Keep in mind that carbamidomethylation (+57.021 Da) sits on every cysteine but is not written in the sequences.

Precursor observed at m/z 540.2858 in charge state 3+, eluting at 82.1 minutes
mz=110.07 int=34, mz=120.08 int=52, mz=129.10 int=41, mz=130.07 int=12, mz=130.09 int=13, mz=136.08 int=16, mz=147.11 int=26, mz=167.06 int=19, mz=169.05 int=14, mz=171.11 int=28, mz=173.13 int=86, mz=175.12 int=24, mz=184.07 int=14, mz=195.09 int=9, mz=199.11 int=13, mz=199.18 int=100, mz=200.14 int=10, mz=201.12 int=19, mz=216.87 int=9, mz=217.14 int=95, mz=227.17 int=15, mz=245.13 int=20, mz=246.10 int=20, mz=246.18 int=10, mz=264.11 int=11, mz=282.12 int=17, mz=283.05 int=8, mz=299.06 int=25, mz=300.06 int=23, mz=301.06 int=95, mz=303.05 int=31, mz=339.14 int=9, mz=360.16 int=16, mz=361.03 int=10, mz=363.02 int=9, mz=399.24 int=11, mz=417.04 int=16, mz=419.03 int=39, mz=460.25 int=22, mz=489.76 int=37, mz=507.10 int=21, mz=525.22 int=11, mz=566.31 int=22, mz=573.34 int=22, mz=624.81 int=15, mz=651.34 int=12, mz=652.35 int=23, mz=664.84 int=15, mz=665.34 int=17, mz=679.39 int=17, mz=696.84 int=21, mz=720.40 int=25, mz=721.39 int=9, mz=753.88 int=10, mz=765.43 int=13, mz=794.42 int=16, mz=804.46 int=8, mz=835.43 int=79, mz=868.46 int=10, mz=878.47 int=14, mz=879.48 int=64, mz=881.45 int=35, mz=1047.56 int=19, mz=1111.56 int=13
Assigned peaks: imm. H at 110.07 | imm. F at 120.08 | y1-18 at 129.10 | y1-17 at 130.09 | y1 at 147.11 | a2 at 199.18 | b2 at 227.17 | y2 at 246.18 | y10^2+ at 624.81 | y12-64^2+ at 664.84 | y12-64^2+ 13C at 665.34 | y12^2+ at 696.84 | y7-64 at 804.46 | y7 at 868.46 | y9-64 at 1047.56 | y9 at 1111.56
Assignment: LIGSHGWTNLM[Oxidation]FVK - good, 90%
Modified residues: oxidation on M11
Formula: C75H115N19O19S
Mass error: +1.1 ppm
Cleavages seen: 6 of 13
Order not fixed by the main ion series: G3-S4, G6-W7, T8-F12

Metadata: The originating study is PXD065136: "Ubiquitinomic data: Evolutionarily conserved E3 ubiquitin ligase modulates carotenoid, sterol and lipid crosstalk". The sample was prepared from Phaffia rhodozyma. Sample conditions: strain: CBS 6938; genotype: wild type; material: cells; time: 12 h culture; extract: K-ε-GG ubiquitin remnant peptide enrichment. The sample was digested using trypsin. Fragmentation by HCD; spectra measured on Q Exactive HF-X.